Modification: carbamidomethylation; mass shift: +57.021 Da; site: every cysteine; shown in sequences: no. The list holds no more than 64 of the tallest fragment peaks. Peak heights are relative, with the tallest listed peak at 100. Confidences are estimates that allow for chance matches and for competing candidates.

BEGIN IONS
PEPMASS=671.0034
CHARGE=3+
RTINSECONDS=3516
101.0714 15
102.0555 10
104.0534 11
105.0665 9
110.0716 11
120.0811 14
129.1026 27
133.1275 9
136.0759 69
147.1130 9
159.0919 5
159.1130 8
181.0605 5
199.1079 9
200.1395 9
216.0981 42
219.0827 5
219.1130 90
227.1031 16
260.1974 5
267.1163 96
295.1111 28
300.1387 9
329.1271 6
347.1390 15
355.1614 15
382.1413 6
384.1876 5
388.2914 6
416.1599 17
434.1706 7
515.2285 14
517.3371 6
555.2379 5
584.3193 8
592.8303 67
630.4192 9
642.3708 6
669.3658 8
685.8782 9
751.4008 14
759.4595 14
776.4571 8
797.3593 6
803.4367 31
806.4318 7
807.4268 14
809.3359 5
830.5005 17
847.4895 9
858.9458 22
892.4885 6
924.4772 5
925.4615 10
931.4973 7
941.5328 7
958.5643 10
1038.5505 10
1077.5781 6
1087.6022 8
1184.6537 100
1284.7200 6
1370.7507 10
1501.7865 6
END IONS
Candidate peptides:
1) YMSQMSVPEQAELEKLK | 99%
Monoisotopic mass: 2009.9802 Da | Precursor mass error: +4.1 ppm | Share of listed intensity explained: 69% | Protein match: Pericentriolar material 1 protein (PCM1, Q15154) | Position in protein: 88-104 | Taxon: Homo sapiens | Observed mass: 2009.988 Da | Order not fixed by the main ion series: none
Annotated peaks:
ion	m/z
y10	1184.6537
a2	267.1163
imm. Y	136.0759
y10 2+	592.8303
internal SQ	216.0981
b2	295.1111
y1-H2O	129.1026
y15 2+	858.9458
y7	830.5005
internal PE	227.1031
imm. Q	101.0714
internal PEQ	355.1614
internal MSQ	347.1390
y13 2+	751.4008
y6	759.4595
imm. M	104.0534
y8	958.5643
y12	1370.7507
imm. E	102.0555
y5	630.4192
y1	147.1130
y12 2+	685.8782
internal PE-CO	199.1079
y10-NH3 2+	584.3193
y9	1087.6022
y14-H2O 2+	806.4318
internal SQMS	434.1706
y8-NH3	941.5328
y4	517.3371
b3	382.1413
internal MSQ-H2O	329.1271
y3	388.2914
y11 2+	642.3708
y13	1501.7865
y16 2+	924.4772
b7-H2O	809.3359
y2	260.1974
internal PEQAE	555.2379

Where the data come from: Sample from Homo sapiens. Recorded for this sample: extract: whole proteome; method: triplex SILAC (light/medium/heavy), basic reversed-phase fractionation, Q Exactive; silac mix: light DMSO, medium lenalidomide 1 uM, heavy lenalidomide 10 uM; fraction: 03. The proteins underwent trypsin digestion. Fragmentation was done with HCD.